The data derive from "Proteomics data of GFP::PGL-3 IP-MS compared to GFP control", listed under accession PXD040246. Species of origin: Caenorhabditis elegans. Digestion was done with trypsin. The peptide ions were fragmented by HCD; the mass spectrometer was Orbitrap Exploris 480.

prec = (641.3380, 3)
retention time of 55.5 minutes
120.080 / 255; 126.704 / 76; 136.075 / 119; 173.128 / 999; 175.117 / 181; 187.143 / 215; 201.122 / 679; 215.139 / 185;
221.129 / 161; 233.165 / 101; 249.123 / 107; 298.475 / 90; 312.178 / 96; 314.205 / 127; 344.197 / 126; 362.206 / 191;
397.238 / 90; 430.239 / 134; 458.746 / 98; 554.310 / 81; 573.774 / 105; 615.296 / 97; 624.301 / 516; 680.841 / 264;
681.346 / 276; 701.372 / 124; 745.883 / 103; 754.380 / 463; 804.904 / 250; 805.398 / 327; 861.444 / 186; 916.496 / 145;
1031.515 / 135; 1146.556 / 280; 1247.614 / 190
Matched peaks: 175.12 = y1 | 312.18 = y2 | 554.31 = y4 | 701.37 = y5 | 916.50 = y7 | 458.75 = y7++ | 1031.52 = y8 | 1146.56 = y9 | 573.77 = y9++ | 1247.61 = y10 | 624.30 = y10++ | 680.84 = y11++ | 754.38 = y12++ | 804.90 = y13++ | 861.44 = y14++ | 201.12 = b2 | 314.21 = b3 | 615.30 = y10-H2O++ | 397.24 = b4-H2O | 173.13 = a2 | 187.14 = internal LT-CO | 215.14 = internal LT | 221.13 = internal TF-CO | 249.12 = internal TF | 344.20 = internal LTF-H2O | 362.21 = internal LTF | 120.08 = Imm-F | 681.35 = y11++ iso1 | 805.40 = y13++ iso1
Assignment: SLLTFLTN[+0.9840]DSKFELHR (0.99)
PTMs: deamidation on N8
Formula: C87H136N22O27
Explained intensity: 92%
Cleavages seen: 12 of 15